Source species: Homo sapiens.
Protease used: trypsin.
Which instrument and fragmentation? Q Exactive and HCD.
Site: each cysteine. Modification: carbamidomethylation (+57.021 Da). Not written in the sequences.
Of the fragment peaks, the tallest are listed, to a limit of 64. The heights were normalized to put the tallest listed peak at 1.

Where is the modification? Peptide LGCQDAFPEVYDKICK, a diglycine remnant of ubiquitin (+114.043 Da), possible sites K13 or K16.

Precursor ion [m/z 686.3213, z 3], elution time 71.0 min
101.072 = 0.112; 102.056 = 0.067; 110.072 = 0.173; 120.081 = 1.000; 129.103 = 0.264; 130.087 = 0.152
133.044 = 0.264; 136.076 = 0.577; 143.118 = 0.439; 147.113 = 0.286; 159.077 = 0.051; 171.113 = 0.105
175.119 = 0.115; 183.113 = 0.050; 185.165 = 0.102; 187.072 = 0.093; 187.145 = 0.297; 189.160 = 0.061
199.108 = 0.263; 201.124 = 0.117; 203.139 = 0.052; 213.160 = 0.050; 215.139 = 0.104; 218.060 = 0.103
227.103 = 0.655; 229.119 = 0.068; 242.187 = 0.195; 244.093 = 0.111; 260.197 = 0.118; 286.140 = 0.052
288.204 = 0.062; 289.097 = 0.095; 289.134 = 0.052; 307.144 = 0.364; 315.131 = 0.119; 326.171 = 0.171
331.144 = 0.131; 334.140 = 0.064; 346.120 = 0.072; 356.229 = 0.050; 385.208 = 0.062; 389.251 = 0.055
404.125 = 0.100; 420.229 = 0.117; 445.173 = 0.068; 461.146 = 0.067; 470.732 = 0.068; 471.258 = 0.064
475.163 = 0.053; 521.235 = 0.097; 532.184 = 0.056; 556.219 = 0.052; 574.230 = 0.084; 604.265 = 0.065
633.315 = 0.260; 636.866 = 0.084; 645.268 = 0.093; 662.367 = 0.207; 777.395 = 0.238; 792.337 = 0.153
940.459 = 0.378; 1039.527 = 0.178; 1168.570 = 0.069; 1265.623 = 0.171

K13 fits y1 at 147.113, y2 at 307.144 and y3 at 420.229; the alternative, K16, fails to. The site turns out to be K13: LGCQDAFPEVYDK(+114.04)ICK.

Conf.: near certain, 99%
Peaks accounted for: 120.081 imm F | 227.103 int(PE) | 136.076 imm Y | 143.118 a2 | 940.459 y6 | 307.144 y2 | 147.113 y1 | 133.044 imm C(cam) | 129.103 y1-H2O | 199.108 int(PE-CO) | 633.315 y9²⁺ | 777.395 y5 | 662.367 y4 | 1039.527 y7 | 326.171 int(PEV) | 1265.623 y9 | 792.337 b7 | 130.087 y1-NH3 | 331.144 b3 | 315.131 int(QDA) | 420.229 y3 | 201.124 int(EV-CO) | 101.072 imm Q | 244.093 int(QD) | 171.113 b2 | 218.060 int(GC) | 404.125 int(CQD) | 521.235 int(YDK(+114.04)) | 289.097 int(CQ) | 187.072 int(DA) | 645.268 b6 | 574.230 b5 | 346.120 int(GCQ) | 1168.570 y8 | 229.119 int(EV) | 470.732 y6²⁺ | 102.056 imm E | 461.146 int(GCQD) | 604.265 int(PEVYD) | 334.140 int(DAF) | 471.258 int(DK(+114.04)I) | 475.163 int(CQDA) | 556.219 b5-H2O | 289.134 y2-H2O | 159.077 int(DA-CO) | 356.229 int(K(+114.04)I)